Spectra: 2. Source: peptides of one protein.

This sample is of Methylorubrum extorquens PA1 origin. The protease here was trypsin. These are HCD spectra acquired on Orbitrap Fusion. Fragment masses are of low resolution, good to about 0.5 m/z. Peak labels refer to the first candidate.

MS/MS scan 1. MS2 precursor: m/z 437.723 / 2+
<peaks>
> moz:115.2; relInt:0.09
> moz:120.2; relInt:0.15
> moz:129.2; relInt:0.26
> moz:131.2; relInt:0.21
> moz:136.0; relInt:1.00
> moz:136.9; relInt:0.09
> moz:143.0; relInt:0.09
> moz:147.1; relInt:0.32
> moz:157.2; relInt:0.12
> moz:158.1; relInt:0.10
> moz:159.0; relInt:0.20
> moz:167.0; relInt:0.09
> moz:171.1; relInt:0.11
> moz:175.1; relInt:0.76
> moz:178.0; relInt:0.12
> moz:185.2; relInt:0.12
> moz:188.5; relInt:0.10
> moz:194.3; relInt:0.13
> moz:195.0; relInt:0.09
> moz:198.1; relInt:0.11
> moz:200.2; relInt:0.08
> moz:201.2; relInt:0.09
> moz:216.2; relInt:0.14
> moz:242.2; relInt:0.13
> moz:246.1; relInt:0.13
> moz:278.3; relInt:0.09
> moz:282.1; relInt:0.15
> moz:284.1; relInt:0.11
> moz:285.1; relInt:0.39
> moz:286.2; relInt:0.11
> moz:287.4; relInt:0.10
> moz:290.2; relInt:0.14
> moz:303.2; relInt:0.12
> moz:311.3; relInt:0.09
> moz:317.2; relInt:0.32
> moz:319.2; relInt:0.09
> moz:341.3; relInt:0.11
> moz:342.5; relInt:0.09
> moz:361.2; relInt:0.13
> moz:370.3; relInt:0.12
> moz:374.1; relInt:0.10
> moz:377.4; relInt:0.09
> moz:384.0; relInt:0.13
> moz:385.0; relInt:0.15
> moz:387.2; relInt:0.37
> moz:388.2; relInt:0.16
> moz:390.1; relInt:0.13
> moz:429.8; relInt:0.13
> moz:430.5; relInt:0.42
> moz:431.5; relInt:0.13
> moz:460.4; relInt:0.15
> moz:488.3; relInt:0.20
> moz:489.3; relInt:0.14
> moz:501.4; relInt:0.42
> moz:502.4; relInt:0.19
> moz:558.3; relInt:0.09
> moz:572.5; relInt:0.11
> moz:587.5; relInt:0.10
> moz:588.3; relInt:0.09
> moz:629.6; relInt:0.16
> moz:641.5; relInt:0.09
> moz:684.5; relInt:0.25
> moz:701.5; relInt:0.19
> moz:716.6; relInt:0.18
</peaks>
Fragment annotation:
y1 175.1
y3 317.2
y4 430.5
y5 501.4
y6 572.5
y7 629.6
y8 716.6
b1 159.0
b3 303.2
b6 558.3
y1-H2O 157.2
b3-H2O 285.1
a1 131.2
b2 or y2 246.1
y4 13C 431.5
y5 13C 502.4
Rank 1: (carb)-DSGAAIAAR
How sure: fairly high, 90%

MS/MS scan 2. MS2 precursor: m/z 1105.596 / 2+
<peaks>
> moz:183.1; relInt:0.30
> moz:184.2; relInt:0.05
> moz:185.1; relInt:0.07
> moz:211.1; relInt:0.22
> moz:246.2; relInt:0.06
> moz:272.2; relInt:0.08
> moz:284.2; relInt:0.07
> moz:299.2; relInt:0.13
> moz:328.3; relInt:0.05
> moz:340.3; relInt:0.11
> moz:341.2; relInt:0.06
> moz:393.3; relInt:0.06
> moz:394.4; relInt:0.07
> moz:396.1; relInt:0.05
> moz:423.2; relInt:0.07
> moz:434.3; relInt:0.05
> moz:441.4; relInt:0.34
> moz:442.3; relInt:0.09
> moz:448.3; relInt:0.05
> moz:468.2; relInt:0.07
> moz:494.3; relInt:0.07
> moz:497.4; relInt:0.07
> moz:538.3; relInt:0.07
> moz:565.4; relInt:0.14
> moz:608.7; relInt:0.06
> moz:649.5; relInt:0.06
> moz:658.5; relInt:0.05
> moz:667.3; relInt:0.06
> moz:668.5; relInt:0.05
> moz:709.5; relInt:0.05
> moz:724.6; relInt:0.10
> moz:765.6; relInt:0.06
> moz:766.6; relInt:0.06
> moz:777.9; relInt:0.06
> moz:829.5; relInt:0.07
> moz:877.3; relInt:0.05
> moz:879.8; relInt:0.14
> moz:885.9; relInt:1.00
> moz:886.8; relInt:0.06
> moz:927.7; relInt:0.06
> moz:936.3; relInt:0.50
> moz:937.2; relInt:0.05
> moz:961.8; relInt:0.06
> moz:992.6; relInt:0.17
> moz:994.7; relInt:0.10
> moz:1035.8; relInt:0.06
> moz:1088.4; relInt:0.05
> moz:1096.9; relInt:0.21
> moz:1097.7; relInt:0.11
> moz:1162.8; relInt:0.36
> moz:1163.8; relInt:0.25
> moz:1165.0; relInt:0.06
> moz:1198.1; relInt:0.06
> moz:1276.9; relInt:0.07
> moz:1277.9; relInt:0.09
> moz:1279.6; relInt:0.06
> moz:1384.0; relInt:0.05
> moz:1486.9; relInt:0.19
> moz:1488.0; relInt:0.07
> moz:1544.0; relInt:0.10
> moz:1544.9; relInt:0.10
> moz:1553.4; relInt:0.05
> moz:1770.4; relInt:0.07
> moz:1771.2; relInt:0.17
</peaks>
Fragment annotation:
y2 246.2
y3 393.3
y4 494.3
y5 565.4
y7 765.6
y8 879.8
y9 992.6
y11 1162.8
y14 1486.9
y15 1544.0
y17++ 885.9
y18++ 936.3
b2 211.1
b3 340.3
b4 441.4
b5 538.3
b6 667.3
b7 724.6
b4-H2O 423.2
b6-H2O 649.5
precursor-H2O++ 1096.9
b4 13C 442.3
y11 13C 1163.8
y14 13C 1488.0
y15 13C 1544.9
Rank 1: PIETPEGPNIGLINSLATFAR
How sure: high, 99%

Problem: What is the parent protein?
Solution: DNA-directed RNA polymerase subunit beta (rpoB, A9W8N8).

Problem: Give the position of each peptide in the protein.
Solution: PIETPEGPNIGLINSLATFAR (568-588), DSGAAIAAR (719-727).

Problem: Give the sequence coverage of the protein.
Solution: Coverage = 30/1376 residues = 2%.